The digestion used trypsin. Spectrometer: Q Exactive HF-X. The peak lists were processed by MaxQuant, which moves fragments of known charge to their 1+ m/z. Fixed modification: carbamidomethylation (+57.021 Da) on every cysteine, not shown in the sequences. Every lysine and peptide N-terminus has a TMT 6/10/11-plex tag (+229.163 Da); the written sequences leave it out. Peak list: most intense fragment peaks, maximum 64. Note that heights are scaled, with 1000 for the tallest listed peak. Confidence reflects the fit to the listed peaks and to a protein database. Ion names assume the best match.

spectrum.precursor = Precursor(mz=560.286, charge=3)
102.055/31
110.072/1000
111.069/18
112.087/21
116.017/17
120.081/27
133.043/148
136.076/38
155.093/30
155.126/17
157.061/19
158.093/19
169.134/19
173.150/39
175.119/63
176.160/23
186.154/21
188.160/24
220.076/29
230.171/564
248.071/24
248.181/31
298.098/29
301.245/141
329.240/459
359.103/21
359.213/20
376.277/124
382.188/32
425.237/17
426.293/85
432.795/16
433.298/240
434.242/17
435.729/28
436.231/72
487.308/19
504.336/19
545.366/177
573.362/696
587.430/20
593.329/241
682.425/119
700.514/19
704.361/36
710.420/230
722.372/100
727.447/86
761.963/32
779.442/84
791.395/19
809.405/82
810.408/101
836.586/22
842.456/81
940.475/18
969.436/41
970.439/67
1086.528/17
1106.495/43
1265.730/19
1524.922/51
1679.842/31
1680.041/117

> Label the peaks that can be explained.
376.277 → y1
433.298 → y2
593.329 → y3
722.372 → y4
809.405 → y5
969.436 → y6
1106.495 → y7
329.240 → b1
426.293 → b2
573.362 → b3
710.420 → b4
435.729 → b5(2+)
1086.528 → b7
704.361 → y4-18
791.395 → y5-18
301.245 → a1
545.366 → a3
682.425 → a4
220.076 → internal-CS-28
248.071 → internal-CS
298.098 → internal-HC
382.188 → internal-PFH
102.055 → E immonium
110.072 → H immonium
120.081 → F immonium
133.043 → C(cam) immonium
230.171 → tag ion

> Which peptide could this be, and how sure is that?
VPFHCSECGK (99%)

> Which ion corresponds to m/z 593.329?
The peak at m/z 593.329 comes from y3, that is, the last 3 residues (CGK), charge 1+.